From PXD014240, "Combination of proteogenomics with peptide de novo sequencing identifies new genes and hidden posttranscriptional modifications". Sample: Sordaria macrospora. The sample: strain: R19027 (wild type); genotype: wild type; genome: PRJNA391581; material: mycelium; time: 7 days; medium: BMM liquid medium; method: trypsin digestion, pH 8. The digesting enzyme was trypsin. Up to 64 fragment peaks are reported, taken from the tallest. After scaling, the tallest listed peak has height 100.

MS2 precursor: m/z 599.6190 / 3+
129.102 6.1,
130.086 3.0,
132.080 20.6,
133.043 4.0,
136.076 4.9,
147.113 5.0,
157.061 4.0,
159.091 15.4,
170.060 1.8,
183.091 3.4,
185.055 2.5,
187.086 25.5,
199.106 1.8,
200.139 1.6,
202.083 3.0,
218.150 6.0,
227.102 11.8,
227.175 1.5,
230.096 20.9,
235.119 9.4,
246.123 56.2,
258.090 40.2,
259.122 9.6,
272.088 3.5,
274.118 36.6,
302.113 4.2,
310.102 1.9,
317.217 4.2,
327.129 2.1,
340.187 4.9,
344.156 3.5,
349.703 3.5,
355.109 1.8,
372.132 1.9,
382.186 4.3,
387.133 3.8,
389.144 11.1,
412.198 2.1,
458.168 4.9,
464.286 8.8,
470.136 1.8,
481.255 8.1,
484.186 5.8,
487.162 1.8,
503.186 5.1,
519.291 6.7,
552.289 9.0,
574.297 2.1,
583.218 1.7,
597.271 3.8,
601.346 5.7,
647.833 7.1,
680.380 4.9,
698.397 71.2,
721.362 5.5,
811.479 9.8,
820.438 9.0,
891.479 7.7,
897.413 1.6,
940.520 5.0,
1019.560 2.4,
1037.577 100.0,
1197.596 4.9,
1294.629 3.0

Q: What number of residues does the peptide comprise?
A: Peptide length = 15 residues.

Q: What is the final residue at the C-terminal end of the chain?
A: K = lysine.

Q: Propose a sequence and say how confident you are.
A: SWDNPC[+57.0215]PEIPHFVAK
Posterior probability: 98%

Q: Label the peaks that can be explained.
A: {"129.102": "y1-H2O", "130.086": "y1-NH3", "133.043": "imm C(cam)", "147.113": "y1", "159.091": "imm W", "199.106": "PE-CO internal", "200.139": "y2-H2O", "218.150": "y2", "227.102": "PE internal", "230.096": "PC[+57.0215]-CO internal", "235.119": "PH internal", "246.123": "a2", "258.090": "PC[+57.0215] internal", "274.118": "b2", "302.113": "WD internal", "317.217": "y3", "327.129": "DNP internal", "340.187": "PEI internal", "349.703": "y6 2+", "372.132": "NPC[+57.0215] internal", "382.186": "PHF internal", "387.133": "C[+57.0215]PE internal", "389.144": "b3", "464.286": "y4", "481.255": "PHFV internal", "484.186": "PC[+57.0215]PE internal", "487.162": "DNPC[+57.0215] internal", "503.186": "b4", "519.291": "y9 2+", "552.289": "PHFVA internal", "574.297": "PEIPH internal", "583.218": "b5-NH3", "597.271": "PC[+57.0215]PEI internal", "601.346": "y5", "647.833": "y11 2+", "698.397": "y6", "721.362": "PEIPHF internal", "811.479": "y7", "940.520": "y8", "1019.560": "y9-H2O", "1037.577": "y9", "1197.596": "y10"}